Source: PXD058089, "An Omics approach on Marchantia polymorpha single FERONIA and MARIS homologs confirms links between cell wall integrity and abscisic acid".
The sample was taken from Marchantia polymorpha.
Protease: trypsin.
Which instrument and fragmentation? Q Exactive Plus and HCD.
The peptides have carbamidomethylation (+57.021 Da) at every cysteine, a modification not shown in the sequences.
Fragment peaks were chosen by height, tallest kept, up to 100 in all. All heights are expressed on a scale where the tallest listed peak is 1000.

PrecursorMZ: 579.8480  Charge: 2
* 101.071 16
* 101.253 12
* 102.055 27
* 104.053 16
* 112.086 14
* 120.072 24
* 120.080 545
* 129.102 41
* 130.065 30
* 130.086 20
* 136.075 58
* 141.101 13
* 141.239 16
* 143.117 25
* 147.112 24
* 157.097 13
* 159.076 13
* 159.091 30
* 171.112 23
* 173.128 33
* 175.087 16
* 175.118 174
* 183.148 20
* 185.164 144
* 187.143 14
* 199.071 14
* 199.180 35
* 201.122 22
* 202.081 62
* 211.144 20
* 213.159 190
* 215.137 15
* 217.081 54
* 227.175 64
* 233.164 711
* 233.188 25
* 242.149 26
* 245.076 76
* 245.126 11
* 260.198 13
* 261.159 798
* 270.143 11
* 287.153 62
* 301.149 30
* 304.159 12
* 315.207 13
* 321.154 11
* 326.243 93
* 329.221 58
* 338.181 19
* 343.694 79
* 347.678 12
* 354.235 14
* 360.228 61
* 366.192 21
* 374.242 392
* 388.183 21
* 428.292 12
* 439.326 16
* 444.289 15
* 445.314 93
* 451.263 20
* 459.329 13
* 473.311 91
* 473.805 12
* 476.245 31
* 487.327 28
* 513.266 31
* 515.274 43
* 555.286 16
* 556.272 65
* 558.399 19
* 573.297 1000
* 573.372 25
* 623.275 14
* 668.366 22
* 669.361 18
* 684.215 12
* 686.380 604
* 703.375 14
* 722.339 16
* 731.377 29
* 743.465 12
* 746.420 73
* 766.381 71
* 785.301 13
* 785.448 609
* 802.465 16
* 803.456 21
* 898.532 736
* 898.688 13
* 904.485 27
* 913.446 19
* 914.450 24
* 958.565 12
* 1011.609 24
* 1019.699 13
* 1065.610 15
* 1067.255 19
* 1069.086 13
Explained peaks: y1 +R 175.118; y2 +E 304.159; y4 +AT 476.245; y5 +P 573.297; y5^2 287.153; y6 +L 686.380; y6^2 343.694; y7 +V 785.448; y8 +L 898.532; y9 +L 1011.609; b2 +FL 261.159; b3 +L 374.242; b4 +V 473.311; y3-NH3 388.183; y5-H2O 555.286; y5-NH3 556.272; y6-H2O 668.366; a2 233.164; a4 445.314; LP-CO internal 183.148; LV-CO internal 185.164; LL-CO internal 199.180; LP internal 211.144; LV internal 213.159; LL internal 227.175; PAT internal 270.143; LLV internal 326.243; LLVL internal 439.326; immonium E 102.055; immonium R-NH3 112.086; immonium F 120.080
Likeliest peptide: FLLVLPATER
Certainty: firm, 99%
Mods: none; Chemical formula: C55H91N13O14; Intensity explained: 80%; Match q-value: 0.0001; Species: Marchantia polymorpha; Precursor neutral mass: 1157.681 Da